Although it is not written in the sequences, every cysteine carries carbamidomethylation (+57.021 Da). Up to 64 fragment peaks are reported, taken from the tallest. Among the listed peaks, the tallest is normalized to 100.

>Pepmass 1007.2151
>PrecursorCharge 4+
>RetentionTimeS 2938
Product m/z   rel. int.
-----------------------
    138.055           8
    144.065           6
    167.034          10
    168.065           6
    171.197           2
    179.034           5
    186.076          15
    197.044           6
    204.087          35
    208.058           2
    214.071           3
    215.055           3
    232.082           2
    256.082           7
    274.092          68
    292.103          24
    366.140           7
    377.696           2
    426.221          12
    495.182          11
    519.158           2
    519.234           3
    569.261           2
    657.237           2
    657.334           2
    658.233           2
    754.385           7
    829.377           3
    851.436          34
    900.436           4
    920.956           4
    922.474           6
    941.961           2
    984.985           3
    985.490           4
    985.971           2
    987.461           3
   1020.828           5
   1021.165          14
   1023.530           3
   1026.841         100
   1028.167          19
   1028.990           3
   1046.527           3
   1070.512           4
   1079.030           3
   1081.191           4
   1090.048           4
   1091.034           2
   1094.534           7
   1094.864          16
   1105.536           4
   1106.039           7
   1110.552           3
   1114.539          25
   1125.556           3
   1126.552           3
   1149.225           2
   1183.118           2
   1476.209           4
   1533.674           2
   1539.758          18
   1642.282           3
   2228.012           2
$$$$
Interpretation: none found
Observed mass: 4024.831 Da

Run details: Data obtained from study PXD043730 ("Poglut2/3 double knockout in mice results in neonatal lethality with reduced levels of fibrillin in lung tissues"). Sample: Mus musculus. The proteins underwent trypsin digestion. Setup: Q Exactive, HCD.